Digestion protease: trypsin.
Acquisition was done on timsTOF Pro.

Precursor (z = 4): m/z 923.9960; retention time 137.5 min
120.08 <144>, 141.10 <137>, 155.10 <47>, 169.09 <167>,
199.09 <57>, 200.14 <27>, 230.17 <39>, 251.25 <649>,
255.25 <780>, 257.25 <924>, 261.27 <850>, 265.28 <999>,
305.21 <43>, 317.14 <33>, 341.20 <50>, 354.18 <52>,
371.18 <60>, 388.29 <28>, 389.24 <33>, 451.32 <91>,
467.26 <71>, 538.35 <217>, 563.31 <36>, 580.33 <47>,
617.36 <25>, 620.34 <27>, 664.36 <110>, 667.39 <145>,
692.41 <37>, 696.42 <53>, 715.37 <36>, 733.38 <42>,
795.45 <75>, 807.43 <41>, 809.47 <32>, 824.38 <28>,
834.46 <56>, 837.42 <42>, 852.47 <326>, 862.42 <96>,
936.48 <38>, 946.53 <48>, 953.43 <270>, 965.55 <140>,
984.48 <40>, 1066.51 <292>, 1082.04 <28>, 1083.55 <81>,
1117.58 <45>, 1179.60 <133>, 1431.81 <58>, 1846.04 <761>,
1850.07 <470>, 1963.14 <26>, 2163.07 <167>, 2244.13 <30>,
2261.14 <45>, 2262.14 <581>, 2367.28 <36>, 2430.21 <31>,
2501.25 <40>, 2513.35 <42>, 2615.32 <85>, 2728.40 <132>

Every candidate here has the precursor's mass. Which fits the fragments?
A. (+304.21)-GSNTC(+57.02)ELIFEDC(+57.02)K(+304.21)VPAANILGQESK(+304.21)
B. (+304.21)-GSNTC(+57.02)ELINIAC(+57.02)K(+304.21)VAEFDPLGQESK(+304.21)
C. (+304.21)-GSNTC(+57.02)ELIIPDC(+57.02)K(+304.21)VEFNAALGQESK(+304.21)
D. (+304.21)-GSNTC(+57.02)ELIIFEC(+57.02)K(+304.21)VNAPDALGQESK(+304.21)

Final answer: A, (+304.21)-GSNTC(+57.02)ELIFEDC(+57.02)K(+304.21)VPAANILGQESK(+304.21).

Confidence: 99%
Fragment annotation:
m/z 120.08: F immonium
m/z 305.21: whole tag
m/z 354.18: internal PAAN
m/z 451.32: y1
m/z 467.26: internal PAANI
m/z 538.35: y2
m/z 563.31: b3
m/z 664.36: b4
m/z 667.39: y3
m/z 692.41: internal C(+57.02)K(+304.21)V
m/z 795.45: y4
m/z 807.43: internal DC(+57.02)K(+304.21)V
m/z 824.38: b5
m/z 834.46: y5-H2O
m/z 852.47: y5
m/z 953.43: b6
m/z 965.55: y6
m/z 1066.51: b7
m/z 1082.04: b13(2+)
m/z 1179.60: b8
m/z 1431.81: y11
m/z 2163.07: b13
m/z 2244.13: b14-H2O
m/z 2262.14: b14
m/z 2367.28: y16
m/z 2430.21: b16
m/z 2501.25: b17
m/z 2615.32: b18
m/z 2728.40: b19